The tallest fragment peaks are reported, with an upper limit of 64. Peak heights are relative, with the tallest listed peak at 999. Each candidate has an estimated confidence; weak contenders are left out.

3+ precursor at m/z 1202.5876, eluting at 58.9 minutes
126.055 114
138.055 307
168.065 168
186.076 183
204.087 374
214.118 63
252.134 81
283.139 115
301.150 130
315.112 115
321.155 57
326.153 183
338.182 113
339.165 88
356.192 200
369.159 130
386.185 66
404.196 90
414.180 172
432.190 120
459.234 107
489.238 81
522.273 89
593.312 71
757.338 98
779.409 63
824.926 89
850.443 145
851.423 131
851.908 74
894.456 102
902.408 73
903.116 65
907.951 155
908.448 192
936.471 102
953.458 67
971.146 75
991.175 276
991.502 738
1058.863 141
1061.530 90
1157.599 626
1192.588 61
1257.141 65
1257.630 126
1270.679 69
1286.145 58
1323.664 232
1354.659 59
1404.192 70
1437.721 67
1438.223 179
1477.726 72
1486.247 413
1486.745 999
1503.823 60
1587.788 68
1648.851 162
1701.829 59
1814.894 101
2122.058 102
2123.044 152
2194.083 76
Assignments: none made
Possible sequences: unknown
Neutral mass: 3604.741 Da

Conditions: This sample is of Homo sapiens origin. Conditions of this sample: strain: HEK 293T; extract: chymotrypsin digest. Protein cleavage by chymotrypsin. Precursors were fragmented using HCD; instrument: Q Exactive.